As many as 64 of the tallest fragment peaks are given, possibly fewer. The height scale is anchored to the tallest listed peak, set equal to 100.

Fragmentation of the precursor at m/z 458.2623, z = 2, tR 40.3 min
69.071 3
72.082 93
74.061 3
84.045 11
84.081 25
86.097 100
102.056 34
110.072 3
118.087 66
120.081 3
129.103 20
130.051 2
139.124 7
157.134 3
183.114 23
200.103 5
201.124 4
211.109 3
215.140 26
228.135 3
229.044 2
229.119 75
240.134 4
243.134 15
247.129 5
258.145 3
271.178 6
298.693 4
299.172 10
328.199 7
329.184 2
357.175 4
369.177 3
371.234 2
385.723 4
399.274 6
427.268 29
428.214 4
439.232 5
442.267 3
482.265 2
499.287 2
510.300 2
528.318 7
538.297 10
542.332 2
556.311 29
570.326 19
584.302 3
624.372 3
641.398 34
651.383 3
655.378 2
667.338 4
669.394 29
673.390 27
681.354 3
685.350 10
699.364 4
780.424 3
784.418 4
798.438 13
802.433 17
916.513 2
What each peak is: 118.087 = y1 | 247.129 = y2 | 673.390 = y7 | 802.433 = y8 | 243.134 = b2 | 371.234 = b3 | 442.267 = b4 | 499.287 = b5 | 570.326 = b6 | 669.394 = b7 | 798.438 = b8 | 229.119 = y2-H2O | 655.378 = y7-H2O | 784.418 = y8-H2O | 482.265 = b5-NH3 | 651.383 = b7-H2O | 780.424 = b8-H2O | 215.140 = a2 | 542.332 = a6 | 641.398 = a7 | 200.103 = internal-AGA | 228.135 = internal-GAV | 240.134 = internal-EK-H2O | 258.145 = internal-EK | 299.172 = internal-AGAV | 328.199 = internal-KAGA | 329.184 = internal-EKA | 357.175 = internal-GAVE | 72.082 = imm V | 84.045 = imm E-H2O | 84.081 = imm K-NH3 | 86.097 = imm L/I | 102.056 = imm E
Candidate: IEKAGAVEV
ID confidence: very strong, 99%
Competing matches: none found
Formula: C40H70N10O14
Mass error: +3.0 ppm
Matched intensity: 75%
Bonds covered: 8 of 8
Source protein: Obscurin-like protein 1 (OBSL1, O75147)
Protein positions: 569-577
Species: Homo sapiens
Observed mass: 914.510 Da
Residues whose order the peaks leave open: none

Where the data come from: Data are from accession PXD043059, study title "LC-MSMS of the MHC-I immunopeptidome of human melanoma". This one is from Homo sapiens. Conditions of this sample: extract: MHC class I immunoprecipitated peptides. Digestion enzyme: none used. Acquisition instrument: orbitrap.